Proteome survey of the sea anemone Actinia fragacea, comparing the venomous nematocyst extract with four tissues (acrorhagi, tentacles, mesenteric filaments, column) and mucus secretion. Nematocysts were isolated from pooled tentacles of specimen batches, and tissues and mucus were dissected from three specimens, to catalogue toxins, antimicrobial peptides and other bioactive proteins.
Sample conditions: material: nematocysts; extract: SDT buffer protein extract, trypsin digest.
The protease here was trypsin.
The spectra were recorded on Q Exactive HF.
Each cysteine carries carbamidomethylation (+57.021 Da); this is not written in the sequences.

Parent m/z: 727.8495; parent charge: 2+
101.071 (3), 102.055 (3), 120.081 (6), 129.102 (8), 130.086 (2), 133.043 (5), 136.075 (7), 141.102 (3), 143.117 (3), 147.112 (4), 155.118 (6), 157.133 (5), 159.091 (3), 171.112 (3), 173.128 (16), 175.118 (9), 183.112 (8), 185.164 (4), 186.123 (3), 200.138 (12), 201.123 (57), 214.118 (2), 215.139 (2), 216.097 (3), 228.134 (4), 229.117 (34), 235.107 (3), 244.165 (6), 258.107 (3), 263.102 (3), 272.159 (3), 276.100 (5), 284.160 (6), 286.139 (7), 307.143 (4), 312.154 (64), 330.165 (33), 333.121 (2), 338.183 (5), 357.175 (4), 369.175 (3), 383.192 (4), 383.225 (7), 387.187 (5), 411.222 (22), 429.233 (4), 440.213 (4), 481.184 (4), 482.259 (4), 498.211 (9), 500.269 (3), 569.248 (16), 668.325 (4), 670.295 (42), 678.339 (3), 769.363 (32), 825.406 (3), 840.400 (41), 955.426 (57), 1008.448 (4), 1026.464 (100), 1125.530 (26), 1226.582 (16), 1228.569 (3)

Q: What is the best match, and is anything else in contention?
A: DLTVADAVTACYR - 99%

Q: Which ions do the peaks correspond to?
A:
133.04 imm(C(cam))
136.08 imm(Y)
143.12 VA-CO internal
171.11 VA internal
175.12 y1
201.12 a2
215.14 LT internal
229.12 b2
258.11 ADA internal
272.16 TVA internal
286.14 VAD internal
312.15 b3-H2O
330.17 b3
333.12 TAC internal
338.18 y2
357.18 VADA internal
387.19 TVAD internal
411.22 b4-H2O
429.23 b4
481.18 y3-NH3
482.26 b5-H2O
498.21 y3
500.27 b5
569.25 y4
668.33 b7-H2O
670.30 y5
769.36 y6
840.40 y7
955.43 y8
1008.45 y9-H2O
1026.46 y9
1125.53 y10
1226.58 y11

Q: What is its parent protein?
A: 60S ribosomal protein L18a (LOC116301669, A0A6P8IIP3, Actinia tenebrosa), residues 99 to 111.

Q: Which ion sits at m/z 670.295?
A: m/z 670.295 is labelled y5, which refers to the last 5 residues (TACYR), charge 1+.

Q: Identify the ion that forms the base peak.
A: You are looking at y9 at m/z 1026.464, which corresponds to the last 9 residues (ADAVTACYR), charge 1+.

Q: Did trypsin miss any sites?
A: Zero missed sites.